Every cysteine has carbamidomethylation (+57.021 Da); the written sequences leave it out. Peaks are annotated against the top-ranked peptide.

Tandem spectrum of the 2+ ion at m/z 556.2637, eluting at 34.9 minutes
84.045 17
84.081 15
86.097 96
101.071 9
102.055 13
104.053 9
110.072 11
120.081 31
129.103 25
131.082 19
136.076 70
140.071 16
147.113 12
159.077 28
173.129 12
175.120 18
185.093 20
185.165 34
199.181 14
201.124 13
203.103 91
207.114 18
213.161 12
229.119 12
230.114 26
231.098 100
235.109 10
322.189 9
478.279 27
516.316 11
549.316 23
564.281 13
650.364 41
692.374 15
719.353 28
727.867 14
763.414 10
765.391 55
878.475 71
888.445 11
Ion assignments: 110.07 [immonium H], 120.08 [immonium F], 131.08 [a(2)], 136.08 [immonium Y], 159.08 [b(2)], 230.11 [b(3)], 719.35 [y(6)]
Assignment: SAAYPGFYVH 0.30
Observed mass: 1110.513 Da

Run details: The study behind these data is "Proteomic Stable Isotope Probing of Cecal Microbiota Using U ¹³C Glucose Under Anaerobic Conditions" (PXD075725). Recorded for this sample: organism: mouse cecal microbiota; treatment: 100% U-13C glucose labelling; medium: deoxygenated M9 medium with 0.3 g/L sodium thioglycolate; setting: anaerobic incubation. The enzyme used for digestion was trypsin. The measurements used Orbitrap Fusion Lumos as the mass spectrometer and HCD for fragmentation.